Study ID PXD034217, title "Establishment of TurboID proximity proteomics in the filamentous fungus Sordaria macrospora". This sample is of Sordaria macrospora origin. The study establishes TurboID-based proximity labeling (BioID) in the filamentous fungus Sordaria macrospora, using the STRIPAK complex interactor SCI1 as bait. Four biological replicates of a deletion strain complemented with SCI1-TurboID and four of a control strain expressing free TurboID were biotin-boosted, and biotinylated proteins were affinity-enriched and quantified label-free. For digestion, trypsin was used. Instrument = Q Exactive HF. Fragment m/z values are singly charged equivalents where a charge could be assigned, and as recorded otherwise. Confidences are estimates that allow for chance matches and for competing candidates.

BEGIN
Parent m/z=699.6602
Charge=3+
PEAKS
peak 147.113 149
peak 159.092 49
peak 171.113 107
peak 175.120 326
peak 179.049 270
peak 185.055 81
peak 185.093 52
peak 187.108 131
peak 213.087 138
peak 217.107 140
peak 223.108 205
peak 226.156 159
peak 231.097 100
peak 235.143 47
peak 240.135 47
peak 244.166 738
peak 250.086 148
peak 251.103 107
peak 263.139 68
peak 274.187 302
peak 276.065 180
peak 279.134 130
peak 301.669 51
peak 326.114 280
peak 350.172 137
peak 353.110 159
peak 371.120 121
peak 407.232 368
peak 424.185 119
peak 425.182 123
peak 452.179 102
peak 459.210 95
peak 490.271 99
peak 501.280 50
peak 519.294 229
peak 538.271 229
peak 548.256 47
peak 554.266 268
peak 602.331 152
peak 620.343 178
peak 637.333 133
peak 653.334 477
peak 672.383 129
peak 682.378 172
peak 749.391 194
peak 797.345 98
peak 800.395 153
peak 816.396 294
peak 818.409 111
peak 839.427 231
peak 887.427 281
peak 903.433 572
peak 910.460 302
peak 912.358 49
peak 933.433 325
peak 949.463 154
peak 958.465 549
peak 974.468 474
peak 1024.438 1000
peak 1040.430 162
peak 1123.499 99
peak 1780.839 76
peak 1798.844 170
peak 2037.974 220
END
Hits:
#1 KFGSVTEC(+57.02)DVASYVM(+15.99)YPK (confidence 99%)
Formula: C93H141N21O30S2; Theoretical neutral mass: 2095.9595 Da; Error: -0.3 ppm; Matched intensity: 54%; Bond coverage: 12 of 17; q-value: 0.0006; Precursor neutral mass: 2095.959 Da; Stretches of unproven order: K1-V5, C8-D9
Fragment annotation:
m/z 147.113: y1+
m/z 171.113: int. VA
m/z 187.108: int. SV
m/z 213.087: int. TE-H2O
m/z 223.108: int. SY-CO
m/z 226.156: y2-H2O+
m/z 231.097: int. TE
m/z 235.143: int. YV-CO
m/z 244.166: y2+
m/z 251.103: int. SY
m/z 263.139: int. YV
m/z 276.065: int. C(+57.02)D
m/z 301.669: b6-H2O++
m/z 350.172: int. SYV
m/z 407.232: y3+
m/z 490.271: y4-CH4SO+
m/z 501.280: b5-H2O+
m/z 519.294: b5+
m/z 554.266: y4+
m/z 602.331: b6-H2O+
m/z 620.343: b6+
m/z 653.334: y5+
m/z 749.391: b7+
m/z 816.396: y6+
m/z 839.427: y7-CH4SO+
m/z 903.433: y7+
m/z 974.468: y8+
m/z 1024.438: b9+
m/z 1123.499: b10+